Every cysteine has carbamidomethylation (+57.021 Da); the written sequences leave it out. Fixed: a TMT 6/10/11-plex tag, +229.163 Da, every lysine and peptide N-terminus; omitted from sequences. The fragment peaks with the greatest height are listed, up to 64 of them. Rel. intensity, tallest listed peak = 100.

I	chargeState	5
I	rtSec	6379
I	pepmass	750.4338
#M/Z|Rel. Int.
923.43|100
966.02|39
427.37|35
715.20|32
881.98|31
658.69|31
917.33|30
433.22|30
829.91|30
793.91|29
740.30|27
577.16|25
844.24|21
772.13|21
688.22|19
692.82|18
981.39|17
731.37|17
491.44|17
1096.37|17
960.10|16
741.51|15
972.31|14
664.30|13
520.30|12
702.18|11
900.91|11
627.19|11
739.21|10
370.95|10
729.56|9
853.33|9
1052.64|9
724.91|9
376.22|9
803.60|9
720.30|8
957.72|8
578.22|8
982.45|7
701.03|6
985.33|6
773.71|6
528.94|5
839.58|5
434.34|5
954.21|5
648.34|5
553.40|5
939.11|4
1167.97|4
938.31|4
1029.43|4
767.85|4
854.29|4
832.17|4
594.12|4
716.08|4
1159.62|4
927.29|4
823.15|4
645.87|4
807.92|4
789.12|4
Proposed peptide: ILGNLLQPPNERPELPSGLYVLGLTGISGSGK (0.90)
PTMs: only the fixed ones
Error: -0.4 ppm
Explained intensity: 41%
Backbone bonds with an ion: 11 of 31
Species: Mus musculus
Measured neutral mass: 3747.133 Da
Matched peaks: y1 376.22, b6++ 427.37, y2 433.22, y2 13C 434.34, y3 520.30, y10++ 553.40, y4 577.16, y4 13C 578.22, b4 627.19, y5 664.30, b5 740.30, b6 853.33, b6 13C 854.29, b14++ 900.91, y25+++ 923.43, y26+++ 966.02, b7 981.39, b7 13C 982.45

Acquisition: This one is from Mus musculus. Proteolysis: trypsin. Fragmentation used: CID. Fragment tolerance: 0.5 m/z.